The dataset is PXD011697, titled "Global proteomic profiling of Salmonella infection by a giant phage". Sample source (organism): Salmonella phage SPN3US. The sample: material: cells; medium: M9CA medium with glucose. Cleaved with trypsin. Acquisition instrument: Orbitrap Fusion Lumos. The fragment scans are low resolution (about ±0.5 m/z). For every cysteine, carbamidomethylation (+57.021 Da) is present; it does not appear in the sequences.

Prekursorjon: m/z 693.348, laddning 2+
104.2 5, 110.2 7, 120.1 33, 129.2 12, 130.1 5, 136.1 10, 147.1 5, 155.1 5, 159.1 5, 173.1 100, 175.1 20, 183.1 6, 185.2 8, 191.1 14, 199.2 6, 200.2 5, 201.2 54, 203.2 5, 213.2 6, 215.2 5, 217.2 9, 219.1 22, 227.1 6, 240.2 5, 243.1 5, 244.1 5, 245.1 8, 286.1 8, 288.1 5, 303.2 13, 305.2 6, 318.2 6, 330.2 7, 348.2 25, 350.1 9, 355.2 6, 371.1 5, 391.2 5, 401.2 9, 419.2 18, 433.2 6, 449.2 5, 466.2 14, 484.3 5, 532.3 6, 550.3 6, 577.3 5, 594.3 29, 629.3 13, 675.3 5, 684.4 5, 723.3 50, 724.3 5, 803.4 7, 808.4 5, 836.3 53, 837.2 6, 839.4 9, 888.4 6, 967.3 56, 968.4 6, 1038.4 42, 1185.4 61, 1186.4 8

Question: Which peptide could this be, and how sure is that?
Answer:
#1 TVFAMLEQYQR (0.99)

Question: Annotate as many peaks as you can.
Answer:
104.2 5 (n/a), 110.2 7 (n/a), 120.1 33 (immonium F), 129.2 12 (n/a), 130.1 5 (n/a), 136.1 10 (immonium Y), 147.1 5 (n/a), 155.1 5 (n/a), 159.1 5 (n/a), 173.1 100 (a2), 175.1 20 (y1), 183.1 6 (b2-18), 185.2 8 (n/a), 191.1 14 (n/a), 199.2 6 (n/a), 200.2 5 (n/a), 201.2 54 (b2), 203.2 5 (n/a), 213.2 6 (n/a), 215.2 5 (n/a), 217.2 9 (n/a), 219.1 22 (n/a), 227.1 6 (n/a), 240.2 5 (n/a), 243.1 5 (n/a), 244.1 5 (n/a), 245.1 8 (n/a), 286.1 8 (y2-17), 288.1 5 (n/a), 303.2 13 (y2), 305.2 6 (n/a), 318.2 6 (n/a), 330.2 7 (b3-18), 348.2 25 (b3), 350.1 9 (n/a), 355.2 6 (n/a), 371.1 5 (n/a), 391.2 5 (a4), 401.2 9 (b4-18), 419.2 18 (b4), 433.2 6 (n/a), 449.2 5 (y3-17), 466.2 14 (y3), 484.3 5 (y7^2+), 532.3 6 (b5-18), 550.3 6 (b5), 577.3 5 (y4-17), 594.3 29 (y4), 629.3 13 (n/a), 675.3 5 (n/a), 684.4 5 (precursor-18^2+), 723.3 50 (y5), 724.3 5 (y5 13C), 803.4 7 (n/a), 808.4 5 (n/a), 836.3 53 (y6), 837.2 6 (y6 13C), 839.4 9 (n/a), 888.4 6 (n/a), 967.3 56 (y7), 968.4 6 (y7 13C), 1038.4 42 (y8), 1185.4 61 (y9), 1186.4 8 (y9 13C)

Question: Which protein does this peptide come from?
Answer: Uncharacterized protein (SPN3US_0221, G5DEW4), residues 135 to 145.